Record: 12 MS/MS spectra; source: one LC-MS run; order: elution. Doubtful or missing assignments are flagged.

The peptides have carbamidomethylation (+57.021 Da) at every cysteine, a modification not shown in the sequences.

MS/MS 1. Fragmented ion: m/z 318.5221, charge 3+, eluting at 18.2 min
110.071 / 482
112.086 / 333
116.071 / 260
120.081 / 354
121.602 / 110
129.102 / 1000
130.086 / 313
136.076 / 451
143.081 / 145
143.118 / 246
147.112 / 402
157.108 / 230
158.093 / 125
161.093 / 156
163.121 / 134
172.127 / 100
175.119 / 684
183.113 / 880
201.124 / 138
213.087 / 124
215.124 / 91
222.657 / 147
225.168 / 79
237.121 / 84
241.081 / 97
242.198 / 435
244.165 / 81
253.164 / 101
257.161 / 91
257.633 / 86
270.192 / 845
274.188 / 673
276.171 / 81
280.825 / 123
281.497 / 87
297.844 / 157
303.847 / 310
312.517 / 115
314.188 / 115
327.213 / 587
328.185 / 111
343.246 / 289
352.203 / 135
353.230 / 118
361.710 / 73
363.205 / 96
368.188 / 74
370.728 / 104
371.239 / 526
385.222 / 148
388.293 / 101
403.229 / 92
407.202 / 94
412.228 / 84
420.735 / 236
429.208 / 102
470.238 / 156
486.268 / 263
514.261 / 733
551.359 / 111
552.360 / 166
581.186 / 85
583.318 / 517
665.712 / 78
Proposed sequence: RLTPT(-18.01)EVR 85%
Formula: C41H72N14O12; Cleavages seen: 6 of 7
Ions assigned: 175.119 (y_1+); 274.188 (y_2+); 403.229 (y_3+); 486.268 (y_4+); 583.318 (y_5+); 270.192 (b_2+); 371.239 (b_3+); 276.171 (b_5++); 157.108 (y_1-H2O+); 158.093 (y_1-NH3+); 257.161 (y_2-NH3+); 385.222 (y_3-H2O+); 253.164 (b_2-NH3+); 353.230 (b_3-H2O+); 242.198 (a_2+); 343.246 (a_3+); 312.517 (precursor-H2O+++); 112.086 (imm(R-NH3))

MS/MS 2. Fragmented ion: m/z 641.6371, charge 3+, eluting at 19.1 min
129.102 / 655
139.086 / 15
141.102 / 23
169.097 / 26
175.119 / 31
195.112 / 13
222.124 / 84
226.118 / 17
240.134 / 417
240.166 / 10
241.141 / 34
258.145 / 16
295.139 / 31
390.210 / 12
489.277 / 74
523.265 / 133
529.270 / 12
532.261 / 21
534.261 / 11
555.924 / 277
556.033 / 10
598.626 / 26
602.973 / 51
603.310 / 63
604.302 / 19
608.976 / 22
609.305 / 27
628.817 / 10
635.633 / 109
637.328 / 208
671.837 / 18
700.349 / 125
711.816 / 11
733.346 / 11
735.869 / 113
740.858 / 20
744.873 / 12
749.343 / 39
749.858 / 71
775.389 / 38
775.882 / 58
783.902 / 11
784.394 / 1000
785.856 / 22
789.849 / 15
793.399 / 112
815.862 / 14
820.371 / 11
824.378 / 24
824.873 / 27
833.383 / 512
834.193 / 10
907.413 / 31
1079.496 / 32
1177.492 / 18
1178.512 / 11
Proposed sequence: EKPAGS(+79.97)PIRSSEDVSQR 99%
Formula: C75H128N25O32P; Cleavages seen: 12 of 16
Ions assigned: 175.119 (y_1+); 390.210 (y_3+); 489.277 (y_4+); 604.302 (y_5+); 733.346 (y_6+); 820.371 (y_7+); 907.413 (y_8+); 532.261 (y_9++); 637.328 (y_11++); 749.343 (y_13++); 833.383 (y_15++); 555.924 (y_15+++); 598.626 (y_16+++); 258.145 (b_2+); 628.817 (y_11-NH3++); 671.837 (y_12-H3PO4++); 711.816 (y_12-H2O++); 700.349 (y_13-H3PO4++); 735.869 (y_14-H3PO4++); 784.394 (y_15-H3PO4++); 824.378 (y_15-H2O++); 824.873 (y_15-NH3++); 240.134 (b_2-H2O+); 169.097 (b_3-H2O++); 608.976 (precursor-H3PO4+++); 635.633 (precursor-H2O+++); 226.118 (internal PAG); 609.305 (precursor-H3PO4+++ isotope)

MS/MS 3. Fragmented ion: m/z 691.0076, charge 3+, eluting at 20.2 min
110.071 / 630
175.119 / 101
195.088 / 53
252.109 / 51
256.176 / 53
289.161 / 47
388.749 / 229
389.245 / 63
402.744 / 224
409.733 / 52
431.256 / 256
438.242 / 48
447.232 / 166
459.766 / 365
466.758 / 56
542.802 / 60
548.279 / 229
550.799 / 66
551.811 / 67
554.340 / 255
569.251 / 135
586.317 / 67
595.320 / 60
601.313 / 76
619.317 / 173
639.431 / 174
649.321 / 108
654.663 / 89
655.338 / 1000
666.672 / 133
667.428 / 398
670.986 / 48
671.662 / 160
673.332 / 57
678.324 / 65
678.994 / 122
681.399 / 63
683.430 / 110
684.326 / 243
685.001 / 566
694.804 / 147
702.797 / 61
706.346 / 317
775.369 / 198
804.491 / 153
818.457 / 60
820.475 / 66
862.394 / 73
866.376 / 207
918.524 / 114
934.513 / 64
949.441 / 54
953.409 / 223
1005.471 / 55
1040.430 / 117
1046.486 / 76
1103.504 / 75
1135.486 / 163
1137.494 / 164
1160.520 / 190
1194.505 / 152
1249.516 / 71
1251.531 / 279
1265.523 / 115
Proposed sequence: RVLGQLHGGP(+15.99)SSCSATGTNR 60%; alternatively RVLGQLH(+15.99)GGPSSCSATGTNR 10%
Ions assigned (top candidate): 175.119 (y_1+); 289.161 (y_2+); 447.232 (y_4+); 548.279 (y_5+); 619.317 (y_6+); 706.346 (y_7+); 866.376 (y_8+); 953.409 (y_9+); 1040.430 (y_10+); 702.797 (y_14++); 256.176 (b_2+); 554.340 (b_5+); 667.428 (b_6+); 804.491 (b_7+); 402.744 (b_7++); 431.256 (b_8++); 918.524 (b_9+); 459.766 (b_9++); 1135.486 (y_11-H2O+); 1249.516 (y_13-H2O+); 949.441 (y_19-NH3++); 550.799 (b_11-H2O++); 639.431 (a_6+); 685.001 (precursor-H2O+++); 195.088 (internal HG); 252.109 (internal HGG); 110.071 (imm(H))

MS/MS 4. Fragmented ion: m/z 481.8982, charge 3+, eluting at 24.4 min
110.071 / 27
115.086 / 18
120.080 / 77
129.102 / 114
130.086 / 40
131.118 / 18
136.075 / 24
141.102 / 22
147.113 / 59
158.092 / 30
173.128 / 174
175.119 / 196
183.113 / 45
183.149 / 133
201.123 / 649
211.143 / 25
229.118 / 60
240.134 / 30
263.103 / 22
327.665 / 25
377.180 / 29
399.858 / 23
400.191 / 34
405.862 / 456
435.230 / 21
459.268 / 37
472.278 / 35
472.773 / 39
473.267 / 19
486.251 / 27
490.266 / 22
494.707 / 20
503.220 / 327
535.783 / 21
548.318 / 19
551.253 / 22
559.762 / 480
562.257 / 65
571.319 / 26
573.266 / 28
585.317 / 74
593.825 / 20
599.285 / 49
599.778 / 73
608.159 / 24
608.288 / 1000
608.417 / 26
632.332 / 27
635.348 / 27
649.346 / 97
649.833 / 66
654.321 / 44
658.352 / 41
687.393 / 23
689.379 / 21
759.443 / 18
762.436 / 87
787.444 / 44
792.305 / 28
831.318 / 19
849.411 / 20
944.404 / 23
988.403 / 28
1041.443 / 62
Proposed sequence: DLPLGRDN(+0.98)GQSDR 95%
Formula: C57H94N20O24; Cleavages seen: 7 of 12
Ions assigned: 175.119 (y_1+); 377.180 (y_3+); 562.257 (y_5+); 792.305 (y_7+); 503.220 (y_9++); 559.762 (y_10++); 608.288 (y_11++); 405.862 (y_11+++); 229.118 (b_2+); 158.092 (y_1-NH3+); 988.403 (y_9-NH3+); 494.707 (y_9-NH3++); 551.253 (y_10-NH3++); 599.285 (y_11-H2O++); 599.778 (y_11-NH3++); 635.348 (b_6-NH3+); 201.123 (a_2+); 183.149 (internal LP-CO); 211.143 (internal LP); 654.321 (internal PLGRDN(+0.98))

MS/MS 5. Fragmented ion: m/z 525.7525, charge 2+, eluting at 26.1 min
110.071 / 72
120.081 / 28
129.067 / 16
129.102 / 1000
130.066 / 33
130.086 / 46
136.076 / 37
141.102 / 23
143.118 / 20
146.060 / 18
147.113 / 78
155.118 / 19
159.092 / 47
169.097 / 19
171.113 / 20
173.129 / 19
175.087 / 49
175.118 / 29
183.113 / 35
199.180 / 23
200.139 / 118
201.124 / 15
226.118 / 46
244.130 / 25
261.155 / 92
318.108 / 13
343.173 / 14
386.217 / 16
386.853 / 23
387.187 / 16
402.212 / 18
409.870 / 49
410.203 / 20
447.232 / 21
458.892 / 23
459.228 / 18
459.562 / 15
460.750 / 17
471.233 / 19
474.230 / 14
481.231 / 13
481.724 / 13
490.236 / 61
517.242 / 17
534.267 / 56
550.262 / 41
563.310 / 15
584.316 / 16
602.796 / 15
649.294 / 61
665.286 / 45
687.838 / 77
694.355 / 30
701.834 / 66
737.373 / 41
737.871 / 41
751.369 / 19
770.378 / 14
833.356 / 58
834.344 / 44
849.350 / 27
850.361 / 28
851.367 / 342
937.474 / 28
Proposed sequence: AKW(+15.99)DSWNK 75%
Ions assigned: 147.113 (y_1+); 261.155 (y_2+); 447.232 (y_3+); 534.267 (y_4+); 649.294 (y_5+); 851.367 (y_6+); 490.236 (y_7++); 200.139 (b_2+); 402.212 (b_3+); 517.242 (b_4+); 129.102 (y_1-H2O+); 130.086 (y_1-NH3+); 244.130 (y_2-NH3+); 833.356 (y_6-H2O+); 834.344 (y_6-NH3+); 481.231 (y_7-H2O++); 481.724 (y_7-NH3++); 183.113 (b_2-NH3+); 159.092 (imm(W))

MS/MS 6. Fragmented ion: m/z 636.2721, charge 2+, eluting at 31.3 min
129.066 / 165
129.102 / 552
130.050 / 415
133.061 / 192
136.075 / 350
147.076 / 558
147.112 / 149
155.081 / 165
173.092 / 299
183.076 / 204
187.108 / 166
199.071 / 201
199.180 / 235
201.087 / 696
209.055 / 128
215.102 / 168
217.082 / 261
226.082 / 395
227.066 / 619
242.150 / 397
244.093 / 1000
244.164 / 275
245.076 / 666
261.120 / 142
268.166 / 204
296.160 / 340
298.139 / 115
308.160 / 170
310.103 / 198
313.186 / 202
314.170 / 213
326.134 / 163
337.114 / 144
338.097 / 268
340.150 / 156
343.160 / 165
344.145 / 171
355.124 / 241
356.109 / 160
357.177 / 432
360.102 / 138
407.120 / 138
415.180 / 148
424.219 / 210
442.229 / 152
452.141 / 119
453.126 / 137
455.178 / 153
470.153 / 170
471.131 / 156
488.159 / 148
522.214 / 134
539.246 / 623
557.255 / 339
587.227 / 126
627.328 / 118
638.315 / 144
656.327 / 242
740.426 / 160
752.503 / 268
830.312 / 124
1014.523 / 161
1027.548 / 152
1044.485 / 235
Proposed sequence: EALQDVE(-18.01)DENQ 70%; alternatively EALQDVEDE(-18.01)NQ 15%
Ions assigned (top candidate): 147.076 (y_1+); 261.120 (y_2+); 830.312 (y_7+); 201.087 (b_2+); 314.170 (b_3+); 442.229 (b_4+); 557.255 (b_5+); 656.327 (b_6+); 129.066 (y_1-H2O+); 130.050 (y_1-NH3+); 244.093 (y_2-NH3+); 488.159 (y_4-NH3+); 183.076 (b_2-H2O+); 296.160 (b_3-H2O+); 424.219 (b_4-H2O+); 539.246 (b_5-H2O+); 638.315 (b_6-H2O+); 173.092 (a_2+); 313.186 (internal ALQ); 326.134 (internal DVE(-18.01)); 338.097 (internal E(-18.01)DE-H2O); 343.160 (internal QDV); 356.109 (internal E(-18.01)DE); 357.177 (internal LQD); 455.178 (internal VE(-18.01)DE); 470.153 (internal E(-18.01)DEN)

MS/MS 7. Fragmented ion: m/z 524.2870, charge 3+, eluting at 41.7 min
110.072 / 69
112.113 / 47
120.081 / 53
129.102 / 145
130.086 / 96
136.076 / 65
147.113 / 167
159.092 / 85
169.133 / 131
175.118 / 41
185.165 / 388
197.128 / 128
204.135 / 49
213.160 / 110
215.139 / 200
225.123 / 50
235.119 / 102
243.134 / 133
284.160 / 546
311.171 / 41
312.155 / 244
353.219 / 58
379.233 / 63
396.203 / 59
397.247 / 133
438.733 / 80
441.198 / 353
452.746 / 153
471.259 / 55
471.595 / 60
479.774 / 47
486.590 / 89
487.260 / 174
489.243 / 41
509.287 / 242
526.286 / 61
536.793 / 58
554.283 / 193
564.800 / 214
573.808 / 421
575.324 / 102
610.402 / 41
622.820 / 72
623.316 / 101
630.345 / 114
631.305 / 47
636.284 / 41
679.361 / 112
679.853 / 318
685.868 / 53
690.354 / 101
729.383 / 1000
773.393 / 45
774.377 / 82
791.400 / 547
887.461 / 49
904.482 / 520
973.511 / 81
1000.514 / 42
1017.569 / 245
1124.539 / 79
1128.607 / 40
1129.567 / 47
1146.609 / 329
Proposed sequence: IDT(-18.01)IEIITDRQSGK 60%; alternatively ID(-18.01)TIEIITDRQSGK 25%
Ions assigned (top candidate): 147.113 (y_1+); 204.135 (y_2+); 575.324 (y_5+); 690.354 (y_6+); 791.400 (y_7+); 396.203 (y_7++); 904.482 (y_8+); 452.746 (y_8++); 1017.569 (y_9+); 509.287 (y_9++); 1146.609 (y_10+); 573.808 (y_10++); 630.345 (y_11++); 729.383 (y_13++); 486.590 (y_13+++); 312.155 (b_3+); 554.283 (b_5+); 129.102 (y_1-H2O+); 130.086 (y_1-NH3+); 773.393 (y_7-H2O+); 774.377 (y_7-NH3+); 887.461 (y_8-NH3+); 1128.607 (y_10-H2O+); 564.800 (y_10-H2O++); 284.160 (a_3+); 526.286 (a_5+); 169.133 (internal T(-18.01)I-CO); 197.128 (internal T(-18.01)I); 215.139 (internal IT); 225.123 (internal IE-H2O); 243.134 (internal IE); 441.198 (internal DT(-18.01)IE)

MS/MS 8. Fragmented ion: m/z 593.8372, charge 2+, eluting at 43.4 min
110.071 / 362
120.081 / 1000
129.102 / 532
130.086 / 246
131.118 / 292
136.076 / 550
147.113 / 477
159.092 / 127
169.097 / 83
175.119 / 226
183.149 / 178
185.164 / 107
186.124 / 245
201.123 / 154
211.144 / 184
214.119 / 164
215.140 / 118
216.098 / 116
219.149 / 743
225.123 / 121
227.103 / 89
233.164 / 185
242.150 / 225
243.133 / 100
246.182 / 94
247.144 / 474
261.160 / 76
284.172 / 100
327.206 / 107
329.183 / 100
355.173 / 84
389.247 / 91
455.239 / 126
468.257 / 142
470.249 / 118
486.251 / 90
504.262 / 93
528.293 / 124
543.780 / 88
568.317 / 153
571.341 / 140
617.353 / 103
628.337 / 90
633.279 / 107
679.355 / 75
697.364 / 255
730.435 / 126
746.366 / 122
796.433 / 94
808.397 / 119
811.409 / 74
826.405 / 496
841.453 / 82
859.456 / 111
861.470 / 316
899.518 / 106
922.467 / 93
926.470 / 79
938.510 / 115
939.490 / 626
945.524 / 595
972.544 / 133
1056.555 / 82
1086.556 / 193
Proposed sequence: LQSQLLS(+27.99)IEK 65%; alternatively LQSQLLS(+27.99)LEK 25%
Ions assigned (top candidate): 147.113 (y_1+); 504.262 (y_4+); 617.353 (y_5+); 730.435 (y_6+); 945.524 (y_8+); 242.150 (b_2+); 329.183 (b_3+); 129.102 (y_1-H2O+); 130.086 (y_1-NH3+); 486.251 (y_4-H2O+); 1056.555 (y_9-NH3+); 528.293 (y_9-H2O++); 225.123 (b_2-NH3+)

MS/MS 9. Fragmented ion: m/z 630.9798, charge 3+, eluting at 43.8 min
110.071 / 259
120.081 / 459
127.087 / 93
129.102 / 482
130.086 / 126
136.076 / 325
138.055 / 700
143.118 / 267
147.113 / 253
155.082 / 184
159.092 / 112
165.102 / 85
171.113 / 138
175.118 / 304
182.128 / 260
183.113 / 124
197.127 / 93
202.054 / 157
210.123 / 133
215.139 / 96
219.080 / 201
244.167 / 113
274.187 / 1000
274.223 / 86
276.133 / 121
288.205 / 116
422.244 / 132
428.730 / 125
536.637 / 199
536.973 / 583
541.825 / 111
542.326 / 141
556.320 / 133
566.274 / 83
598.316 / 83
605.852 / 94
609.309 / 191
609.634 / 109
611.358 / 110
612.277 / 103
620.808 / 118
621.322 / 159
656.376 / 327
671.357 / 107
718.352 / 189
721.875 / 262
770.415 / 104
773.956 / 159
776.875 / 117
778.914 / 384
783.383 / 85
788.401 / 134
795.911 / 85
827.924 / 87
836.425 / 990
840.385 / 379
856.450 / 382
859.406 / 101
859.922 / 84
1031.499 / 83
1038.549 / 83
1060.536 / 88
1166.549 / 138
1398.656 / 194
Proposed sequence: AM(+15.99)DNMTVRVPEAVADVR selected as M+1 99%
Formula: C77H132N24O27S2; Cleavages seen: 9 of 16
Ions assigned: 175.118 (y_1+); 274.187 (y_2+); 856.450 (y_8+); 428.730 (y_8++); 556.320 (y_10++); 605.852 (y_11++); 656.376 (y_12++); 778.914 (y_14++); 836.425 (y_15++); 219.080 (b_2+); 566.274 (b_10++); 827.924 (y_15-NH3++); 155.082 (b_2-CH4SO+); 609.309 (precursor-CH4SO+++)

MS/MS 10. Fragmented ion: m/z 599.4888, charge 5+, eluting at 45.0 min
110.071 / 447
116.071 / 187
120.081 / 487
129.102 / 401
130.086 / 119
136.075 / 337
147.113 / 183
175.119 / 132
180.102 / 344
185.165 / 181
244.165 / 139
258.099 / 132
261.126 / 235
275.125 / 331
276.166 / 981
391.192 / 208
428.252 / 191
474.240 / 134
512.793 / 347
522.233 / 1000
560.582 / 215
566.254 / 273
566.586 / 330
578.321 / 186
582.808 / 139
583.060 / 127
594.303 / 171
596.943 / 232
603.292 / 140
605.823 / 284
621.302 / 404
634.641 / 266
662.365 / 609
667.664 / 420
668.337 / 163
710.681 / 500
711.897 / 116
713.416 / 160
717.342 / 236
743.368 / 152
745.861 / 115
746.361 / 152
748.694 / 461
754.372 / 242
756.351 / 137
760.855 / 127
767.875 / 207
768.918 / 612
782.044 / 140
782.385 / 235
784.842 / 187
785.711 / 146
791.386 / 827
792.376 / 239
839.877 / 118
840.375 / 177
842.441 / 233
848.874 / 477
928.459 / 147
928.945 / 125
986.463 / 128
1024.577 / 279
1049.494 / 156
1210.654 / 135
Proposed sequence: HHLDGETEEERIRADIVENQVMDTR selected as M+1 85%
Formula: C122H198N40O46S; Cleavages seen: 11 of 24
Ions assigned: 175.119 (y_1+); 276.166 (y_2+); 391.192 (y_3+); 522.233 (y_4+); 621.302 (y_5+); 275.125 (b_2+); 596.943 (b_15+++); 634.641 (b_16+++); 667.664 (b_17+++); 710.681 (b_18+++); 748.694 (b_19+++); 791.386 (b_20+++); 603.292 (y_5-H2O+); 110.071 (imm(H))

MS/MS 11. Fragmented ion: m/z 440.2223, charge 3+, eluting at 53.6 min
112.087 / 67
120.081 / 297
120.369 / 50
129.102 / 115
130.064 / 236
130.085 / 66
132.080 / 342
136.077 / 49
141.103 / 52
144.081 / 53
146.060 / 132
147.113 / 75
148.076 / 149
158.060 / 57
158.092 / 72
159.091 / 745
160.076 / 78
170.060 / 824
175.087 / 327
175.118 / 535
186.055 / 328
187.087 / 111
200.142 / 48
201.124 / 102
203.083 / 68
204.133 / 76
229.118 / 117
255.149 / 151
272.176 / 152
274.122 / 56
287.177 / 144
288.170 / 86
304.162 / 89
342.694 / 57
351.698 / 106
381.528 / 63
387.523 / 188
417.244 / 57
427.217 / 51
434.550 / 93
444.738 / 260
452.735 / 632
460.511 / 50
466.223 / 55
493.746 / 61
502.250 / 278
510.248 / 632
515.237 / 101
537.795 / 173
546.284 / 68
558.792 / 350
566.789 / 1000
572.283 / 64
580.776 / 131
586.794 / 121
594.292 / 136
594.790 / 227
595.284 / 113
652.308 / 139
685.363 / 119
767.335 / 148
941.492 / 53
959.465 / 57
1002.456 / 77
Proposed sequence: WIDW(+15.99)ERLER 75%
Ions assigned: 175.118 (y_1+); 304.162 (y_2+); 417.244 (y_3+); 287.177 (y_4++); 351.698 (y_5++); 452.735 (y_6++); 510.248 (y_7++); 566.789 (y_8++); 158.092 (y_1-NH3+); 685.363 (y_5-NH3+); 342.694 (y_5-H2O++); 1002.456 (y_7-NH3+); 272.176 (a_2+); 434.550 (precursor-NH3+++); 112.087 (imm(R-NH3)); 159.091 (imm(W))

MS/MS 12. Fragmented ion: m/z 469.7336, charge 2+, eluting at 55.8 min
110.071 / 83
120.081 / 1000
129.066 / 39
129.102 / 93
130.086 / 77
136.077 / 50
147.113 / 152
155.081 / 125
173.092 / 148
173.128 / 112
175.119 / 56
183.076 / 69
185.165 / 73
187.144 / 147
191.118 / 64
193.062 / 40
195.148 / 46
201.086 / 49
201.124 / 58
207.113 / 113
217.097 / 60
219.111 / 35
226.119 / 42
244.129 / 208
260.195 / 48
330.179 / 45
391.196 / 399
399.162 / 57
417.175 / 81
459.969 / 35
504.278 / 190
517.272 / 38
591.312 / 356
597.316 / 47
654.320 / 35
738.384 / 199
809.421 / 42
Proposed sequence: EAFSLFD(-18.01)K 90%
Formula: C45H63N9O13; Cleavages seen: 7 of 7
Ions assigned: 147.113 (y_1+); 244.129 (y_2+); 391.196 (y_3+); 504.278 (y_4+); 591.312 (y_5+); 738.384 (y_6+); 809.421 (y_7+); 201.086 (b_2+); 129.102 (y_1-H2O+); 130.086 (y_1-NH3+); 226.119 (y_2-H2O+); 183.076 (b_2-H2O+); 417.175 (b_4-H2O+); 173.092 (a_2+); 173.128 (internal SL-CO); 191.118 (internal AF-CO); 201.124 (internal SL); 219.111 (internal AF); 120.081 (imm(F))

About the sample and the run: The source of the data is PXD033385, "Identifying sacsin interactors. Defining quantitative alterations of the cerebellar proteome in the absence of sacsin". The study covers Homo sapiens and Mus musculus. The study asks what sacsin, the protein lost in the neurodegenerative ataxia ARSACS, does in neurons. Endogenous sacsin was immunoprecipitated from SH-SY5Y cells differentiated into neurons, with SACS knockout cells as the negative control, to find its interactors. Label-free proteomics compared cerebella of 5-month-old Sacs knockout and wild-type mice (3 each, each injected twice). Sample conditions: strain: C57BL/6; material: cerebellum; genotype: wild type; extract: whole tissue lysate (8 M urea); method: Orbitrap Exploris 480. Proteins were cut into peptides with trypsin. Fragmentation: HCD.